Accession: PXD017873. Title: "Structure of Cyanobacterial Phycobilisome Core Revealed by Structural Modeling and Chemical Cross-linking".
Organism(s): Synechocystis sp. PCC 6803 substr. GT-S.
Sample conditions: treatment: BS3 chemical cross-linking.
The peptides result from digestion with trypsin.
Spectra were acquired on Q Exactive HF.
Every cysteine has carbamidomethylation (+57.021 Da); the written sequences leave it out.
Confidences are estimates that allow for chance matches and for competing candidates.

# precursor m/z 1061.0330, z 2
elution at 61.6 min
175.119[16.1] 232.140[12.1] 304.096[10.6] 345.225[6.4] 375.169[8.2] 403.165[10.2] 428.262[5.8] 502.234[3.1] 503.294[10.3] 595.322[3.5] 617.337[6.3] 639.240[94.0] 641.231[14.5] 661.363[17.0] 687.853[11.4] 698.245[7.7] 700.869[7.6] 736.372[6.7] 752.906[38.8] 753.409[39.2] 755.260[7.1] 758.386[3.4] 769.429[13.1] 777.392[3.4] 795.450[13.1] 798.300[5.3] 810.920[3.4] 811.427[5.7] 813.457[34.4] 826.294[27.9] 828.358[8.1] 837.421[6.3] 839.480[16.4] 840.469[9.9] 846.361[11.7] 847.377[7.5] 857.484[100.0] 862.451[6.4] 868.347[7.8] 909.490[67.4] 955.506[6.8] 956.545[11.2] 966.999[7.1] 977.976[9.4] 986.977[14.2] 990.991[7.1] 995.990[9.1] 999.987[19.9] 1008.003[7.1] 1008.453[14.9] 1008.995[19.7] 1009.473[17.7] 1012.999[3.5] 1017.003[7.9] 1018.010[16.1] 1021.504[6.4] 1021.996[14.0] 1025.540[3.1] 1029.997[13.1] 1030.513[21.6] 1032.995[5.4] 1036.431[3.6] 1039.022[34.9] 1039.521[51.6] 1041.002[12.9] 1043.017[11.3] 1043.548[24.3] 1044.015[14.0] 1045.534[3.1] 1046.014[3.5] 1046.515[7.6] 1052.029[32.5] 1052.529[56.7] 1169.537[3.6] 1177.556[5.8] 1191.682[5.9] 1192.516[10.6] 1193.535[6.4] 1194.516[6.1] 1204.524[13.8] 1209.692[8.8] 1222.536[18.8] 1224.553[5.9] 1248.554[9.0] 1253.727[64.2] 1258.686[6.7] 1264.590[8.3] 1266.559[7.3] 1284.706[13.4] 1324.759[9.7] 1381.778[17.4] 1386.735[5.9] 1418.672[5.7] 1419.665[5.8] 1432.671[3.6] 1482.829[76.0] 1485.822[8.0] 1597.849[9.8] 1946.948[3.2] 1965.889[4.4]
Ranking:
1. GMDVVDTGAPISVPVGTGTLGR + a sodium ion in place of a proton (+21.982 Da) (site open)	90%
Protein: ATP synthase subunit beta (atpD, P26527) | Location: 78-99
Identified fragments: 175.119 y1 | 232.140 y2 | 304.096 b3 | 345.225 y3 | 375.169 a4 | 403.165 b4 | 428.262 y4-H2O | 502.234 b5 | 503.294 y5 | 639.240 b6 | 661.363 y7 | 839.480 y9-H2O | 857.484 y9 | 868.347 b9 | 909.490 y19++ | 956.545 y10 | 966.999 y20++ | 1052.029 precursor-H2O++ | 1052.529 precursor-NH3++ | 1253.727 y13 | 1264.590 b13 | 1324.759 y14 | 1381.778 y15 | 1482.829 y16 | 1946.948 b21